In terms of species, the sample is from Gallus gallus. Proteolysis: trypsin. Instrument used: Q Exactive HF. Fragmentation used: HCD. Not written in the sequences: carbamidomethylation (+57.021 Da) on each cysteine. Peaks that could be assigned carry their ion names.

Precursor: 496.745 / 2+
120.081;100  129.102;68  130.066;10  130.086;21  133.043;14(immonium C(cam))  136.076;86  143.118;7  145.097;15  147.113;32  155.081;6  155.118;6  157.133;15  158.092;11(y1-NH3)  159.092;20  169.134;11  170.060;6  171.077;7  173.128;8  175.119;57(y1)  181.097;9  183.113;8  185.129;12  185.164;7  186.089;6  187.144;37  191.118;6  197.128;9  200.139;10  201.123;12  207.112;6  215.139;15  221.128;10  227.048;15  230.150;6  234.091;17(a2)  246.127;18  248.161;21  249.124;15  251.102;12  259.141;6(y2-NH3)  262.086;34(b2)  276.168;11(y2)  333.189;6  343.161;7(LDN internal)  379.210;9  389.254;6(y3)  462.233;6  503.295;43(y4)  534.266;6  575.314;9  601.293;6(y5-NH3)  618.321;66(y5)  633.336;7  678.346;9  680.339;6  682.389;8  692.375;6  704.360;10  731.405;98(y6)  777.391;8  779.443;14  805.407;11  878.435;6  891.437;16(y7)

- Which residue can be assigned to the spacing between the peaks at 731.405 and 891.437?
  Here the gap is 160.032, a match for cysteine (C) with carbamidomethylation with its residue mass of 160.031.

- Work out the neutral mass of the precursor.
  The calculation (m/z − 1.00728) × 2 returns 991.475 Da.

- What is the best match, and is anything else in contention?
  TCLDNLTR 99%

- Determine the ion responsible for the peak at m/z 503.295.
  m/z 503.295 is labelled y4, which refers to the last 4 residues (NLTR), charge 1+.

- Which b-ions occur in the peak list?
  b2.